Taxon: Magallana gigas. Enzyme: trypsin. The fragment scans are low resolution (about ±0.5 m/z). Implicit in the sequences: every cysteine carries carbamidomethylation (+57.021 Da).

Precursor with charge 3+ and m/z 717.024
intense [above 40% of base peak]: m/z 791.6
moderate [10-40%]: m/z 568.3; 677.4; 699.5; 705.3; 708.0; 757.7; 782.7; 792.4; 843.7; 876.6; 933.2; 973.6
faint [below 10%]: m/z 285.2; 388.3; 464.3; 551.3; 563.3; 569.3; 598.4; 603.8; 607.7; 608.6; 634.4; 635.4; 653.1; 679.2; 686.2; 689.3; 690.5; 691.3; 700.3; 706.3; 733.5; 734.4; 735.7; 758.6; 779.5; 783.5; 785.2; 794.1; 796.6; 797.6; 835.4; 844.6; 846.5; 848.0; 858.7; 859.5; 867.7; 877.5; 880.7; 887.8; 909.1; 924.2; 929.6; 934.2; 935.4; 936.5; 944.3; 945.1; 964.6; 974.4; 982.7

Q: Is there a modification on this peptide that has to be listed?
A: No.

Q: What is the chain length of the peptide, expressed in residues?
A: Peptide length = 21 residues.

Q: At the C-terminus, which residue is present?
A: It is lysine (K).

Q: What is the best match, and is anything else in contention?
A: GQVIGIDLGTTNSCVAVMEGK (almost certain)

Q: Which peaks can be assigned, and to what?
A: b3 = 285.2 | y4 = 464.3 | y5 = 563.3 | b6 = 568.3 | b6 isotope = 569.3 | y11^2+ = 598.4 | y6 = 634.4 | y13^2+ = 677.4 | y7 = 733.5 | y15-18^2+ = 782.7 | y15^2+ = 791.6 | b8 = 796.6 | b8 isotope = 797.6 | b17^2+ = 843.7 | y16^2+ = 848.0 | y17^2+ = 876.6 | y18^2+ = 933.2 | b19^2+ or y19-18^2+ = 973.6 | y19^2+ = 982.7

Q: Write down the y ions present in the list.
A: y4, y5, y6, y7, y11, y13, y15, y16, y17, y18 and y19.

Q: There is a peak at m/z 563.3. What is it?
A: The peak at m/z 563.3 belongs to y5, i.e. the last 5 residues (VMEGK), charge 1+.